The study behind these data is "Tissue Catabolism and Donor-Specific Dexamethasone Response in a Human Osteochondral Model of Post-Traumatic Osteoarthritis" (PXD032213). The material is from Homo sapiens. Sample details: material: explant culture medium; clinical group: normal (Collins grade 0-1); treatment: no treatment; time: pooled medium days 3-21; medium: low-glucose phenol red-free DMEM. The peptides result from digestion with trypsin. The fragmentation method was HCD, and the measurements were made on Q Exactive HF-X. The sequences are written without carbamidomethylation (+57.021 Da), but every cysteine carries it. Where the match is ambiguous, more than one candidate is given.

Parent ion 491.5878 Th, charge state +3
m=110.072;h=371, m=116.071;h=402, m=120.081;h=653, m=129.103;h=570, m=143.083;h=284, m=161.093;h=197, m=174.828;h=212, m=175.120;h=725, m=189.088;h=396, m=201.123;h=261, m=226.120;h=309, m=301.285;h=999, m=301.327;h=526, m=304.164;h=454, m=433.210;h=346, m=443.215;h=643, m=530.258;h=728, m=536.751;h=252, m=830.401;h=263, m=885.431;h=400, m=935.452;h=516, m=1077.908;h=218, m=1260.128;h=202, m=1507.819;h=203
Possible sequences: {"STVIHYEIPEER": "firm"}
Mods: none
Elemental formula: C65H101N17O22
Error: +7.4 ppm
Intensity explained: 45%
Cleavages seen: 8 of 11
From protein: Protocadherin gamma-C3 (PCDHGC3, Q9UN70)
Measured neutral mass: 1471.742 Da
Termini: one end was not made by the enzyme
Ions assigned:
H immonium: 110.072
a2: 161.093
y1: 175.120
b2: 189.088
int. TV: 201.123
y2: 304.164
y3: 433.210
y4: 530.258
y8++: 536.751
b7: 830.401
y7: 935.452